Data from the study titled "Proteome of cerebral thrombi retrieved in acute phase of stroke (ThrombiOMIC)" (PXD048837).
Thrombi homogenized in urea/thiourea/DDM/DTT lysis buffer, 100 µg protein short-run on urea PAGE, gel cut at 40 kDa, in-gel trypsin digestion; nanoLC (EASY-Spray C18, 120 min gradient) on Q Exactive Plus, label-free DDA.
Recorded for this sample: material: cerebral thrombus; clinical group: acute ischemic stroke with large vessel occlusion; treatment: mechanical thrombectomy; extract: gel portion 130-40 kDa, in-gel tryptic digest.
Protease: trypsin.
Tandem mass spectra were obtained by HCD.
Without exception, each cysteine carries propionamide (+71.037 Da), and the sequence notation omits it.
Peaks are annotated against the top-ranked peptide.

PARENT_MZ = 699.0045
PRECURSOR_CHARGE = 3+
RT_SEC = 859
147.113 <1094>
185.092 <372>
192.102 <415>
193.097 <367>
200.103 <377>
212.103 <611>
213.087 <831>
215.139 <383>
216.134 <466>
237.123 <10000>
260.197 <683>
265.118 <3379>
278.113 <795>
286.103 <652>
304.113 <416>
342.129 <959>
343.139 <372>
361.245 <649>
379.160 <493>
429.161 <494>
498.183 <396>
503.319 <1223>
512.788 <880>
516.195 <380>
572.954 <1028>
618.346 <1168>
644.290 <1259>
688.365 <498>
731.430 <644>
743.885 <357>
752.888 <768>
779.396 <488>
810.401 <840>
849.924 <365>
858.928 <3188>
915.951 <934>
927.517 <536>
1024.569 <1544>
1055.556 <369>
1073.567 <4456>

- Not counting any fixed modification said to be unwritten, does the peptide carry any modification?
  The answer is no.

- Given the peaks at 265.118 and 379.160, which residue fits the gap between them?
  That is a gap of 114.042, so it matches asparagine (N) (residue mass 114.043).

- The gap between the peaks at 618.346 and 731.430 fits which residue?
  Gap: 113.084 | Match: leucine or isoleucine (L/I) | Residue mass: 113.084

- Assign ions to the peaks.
  147.113 y1
260.197 y2
361.245 y3
503.319 y5
618.346 y6
731.430 y7
1073.567 y10
688.365 y13++
752.888 y14++
810.401 y15++
858.928 y16++
572.954 y16+++
915.951 y17++
265.118 b2
379.160 b3
1055.556 y10-H2O
743.885 y14-H2O++
849.924 y16-H2O++
237.123 a2
185.092 internal-PD-CO
212.103 internal-NP
213.087 internal-PD
215.139 internal-TL
216.134 internal-SK
278.113 internal-YN
286.103 internal-ESS-H2O
304.113 internal-ESS
342.129 internal-PDE
429.161 internal-PDES
516.195 internal-PDESS
644.290 internal-PDESSK

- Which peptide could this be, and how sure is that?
  #1 TYNPDESSKPNMIDAATLK (99%)